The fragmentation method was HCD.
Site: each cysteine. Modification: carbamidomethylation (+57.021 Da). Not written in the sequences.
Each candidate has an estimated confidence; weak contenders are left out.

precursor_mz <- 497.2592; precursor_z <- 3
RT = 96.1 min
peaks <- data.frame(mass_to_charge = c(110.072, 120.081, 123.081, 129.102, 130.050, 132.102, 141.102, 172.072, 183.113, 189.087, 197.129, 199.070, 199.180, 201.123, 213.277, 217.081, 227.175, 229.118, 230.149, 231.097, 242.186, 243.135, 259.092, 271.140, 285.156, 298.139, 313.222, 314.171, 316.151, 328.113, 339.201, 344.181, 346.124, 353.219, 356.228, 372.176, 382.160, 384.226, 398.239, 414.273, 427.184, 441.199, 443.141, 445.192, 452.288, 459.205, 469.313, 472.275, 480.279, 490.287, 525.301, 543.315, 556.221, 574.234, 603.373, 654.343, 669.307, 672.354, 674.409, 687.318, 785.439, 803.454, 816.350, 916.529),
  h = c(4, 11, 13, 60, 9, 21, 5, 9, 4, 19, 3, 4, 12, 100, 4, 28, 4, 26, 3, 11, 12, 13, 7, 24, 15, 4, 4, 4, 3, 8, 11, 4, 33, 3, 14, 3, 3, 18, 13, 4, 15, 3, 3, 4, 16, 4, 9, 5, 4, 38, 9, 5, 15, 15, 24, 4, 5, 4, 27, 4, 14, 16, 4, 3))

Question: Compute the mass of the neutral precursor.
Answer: Mass (neutral) 1488.756 Da, computed as (m/z − 1.00728) × 3.

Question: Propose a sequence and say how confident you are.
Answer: DLSEELEALKTEL - firm, 99%

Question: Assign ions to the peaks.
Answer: y1 = 132.102, internal SE-CO = 189.087, internal SE-H2O = 199.070, a2 = 201.123, internal SE = 217.081, b2 = 229.118, internal KT = 230.149, internal TE = 231.097, internal LK = 242.186, y2-H2O = 243.135, internal EE = 259.092, b3-H2O = 298.139, internal ALK = 313.222, internal LEA = 314.171, b3 = 316.151, internal SEE-H2O = 328.113, y3-H2O = 344.181, internal SEE = 346.124, internal EEL = 372.176, internal ALKT = 414.273, b4-H2O = 427.184, b4 = 445.192, internal LSEE = 459.205, y4-H2O = 472.275, y4 = 490.287, b5-H2O = 556.221, b5 = 574.234, y5 = 603.373, b6-H2O = 669.307, y6 = 674.409, b6 = 687.318, y7-H2O = 785.439, y7 = 803.454, y8 = 916.529

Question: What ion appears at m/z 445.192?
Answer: Ion: b4. m/z: 445.192. Corresponds to the first 4 residues (DLSE), charge 1+.